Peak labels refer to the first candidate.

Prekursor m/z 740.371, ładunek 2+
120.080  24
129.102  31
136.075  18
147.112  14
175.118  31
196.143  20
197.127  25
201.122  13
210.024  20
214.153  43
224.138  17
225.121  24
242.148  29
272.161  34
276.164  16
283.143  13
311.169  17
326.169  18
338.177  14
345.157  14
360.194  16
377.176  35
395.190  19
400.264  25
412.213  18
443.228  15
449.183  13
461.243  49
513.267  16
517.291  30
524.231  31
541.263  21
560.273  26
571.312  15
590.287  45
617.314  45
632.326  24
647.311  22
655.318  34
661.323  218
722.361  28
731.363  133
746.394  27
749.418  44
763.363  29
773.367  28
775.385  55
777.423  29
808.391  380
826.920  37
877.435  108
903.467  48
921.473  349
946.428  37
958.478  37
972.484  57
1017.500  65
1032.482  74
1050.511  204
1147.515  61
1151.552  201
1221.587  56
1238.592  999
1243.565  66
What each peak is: 175.118: y1, 360.194: y3, 461.243: y4, 590.287: y5, 661.323: y6, 808.391: y7, 921.473: y8, 1050.511: y9, 1151.552: y10, 1238.592: y11, 242.148: b2, 443.228: y4-H2O, 903.467: y8-H2O, 224.138: b2-H2O, 225.121: b2-NH3, 311.169: b3-H2O, 412.213: b4-H2O, 541.263: b5-H2O, 655.318: b6-NH3, 214.153: a2, 731.363: prec-H2O++, 201.122: internal LS, 120.080: imm(F)
ID: QLSTELFAETANR [0.99]
Elemental formula: C63H102N18O23; From protein: Helicase ATP-binding domain-containing protein (PPAR00522_LOCUS9761, A0A7S0UZL5); Neutral mass: 1478.727 Da

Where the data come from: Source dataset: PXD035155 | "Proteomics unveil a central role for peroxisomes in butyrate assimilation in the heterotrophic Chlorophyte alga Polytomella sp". The origin of the sample is Polytomella sp. SAG 198.80. Sample conditions: strain: SAG 198.80; material: cells; medium: HAP medium with acetate (1 gC/L); time: exponential growth phase. The sample was digested using trypsin. Measurements were performed with Q Exactive HF as the instrument.